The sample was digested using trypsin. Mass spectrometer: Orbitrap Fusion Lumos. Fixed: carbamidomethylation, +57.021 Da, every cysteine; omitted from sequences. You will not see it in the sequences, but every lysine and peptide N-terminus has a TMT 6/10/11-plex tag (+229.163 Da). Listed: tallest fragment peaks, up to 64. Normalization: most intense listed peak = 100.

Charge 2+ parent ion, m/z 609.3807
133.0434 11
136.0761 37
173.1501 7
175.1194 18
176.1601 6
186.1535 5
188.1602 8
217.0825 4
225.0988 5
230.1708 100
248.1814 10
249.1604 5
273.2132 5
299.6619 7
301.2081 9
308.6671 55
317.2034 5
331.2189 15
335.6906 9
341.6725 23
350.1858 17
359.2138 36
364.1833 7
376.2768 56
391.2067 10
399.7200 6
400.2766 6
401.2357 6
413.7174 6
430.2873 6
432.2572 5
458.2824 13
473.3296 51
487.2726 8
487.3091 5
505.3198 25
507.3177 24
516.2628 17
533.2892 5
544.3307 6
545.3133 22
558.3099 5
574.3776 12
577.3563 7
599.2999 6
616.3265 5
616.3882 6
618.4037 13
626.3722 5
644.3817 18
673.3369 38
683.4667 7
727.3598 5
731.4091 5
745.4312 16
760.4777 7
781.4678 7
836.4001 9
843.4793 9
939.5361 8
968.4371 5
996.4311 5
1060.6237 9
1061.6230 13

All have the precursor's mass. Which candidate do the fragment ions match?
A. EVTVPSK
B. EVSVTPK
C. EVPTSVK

B, peptide EVSVTPK.

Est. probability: 99%
Fragment ions: [(230.1708, "whole tag"), (331.2189, "a1"), (359.2138, "b1"), (376.2768, "y1"), (430.2873, "a2"), (458.2824, "b2"), (473.3296, "y2"), (545.3133, "b3"), (574.3776, "y3"), (616.3882, "a4"), (626.3722, "b4-18"), (644.3817, "b4"), (745.4312, "b5"), (760.4777, "y5")]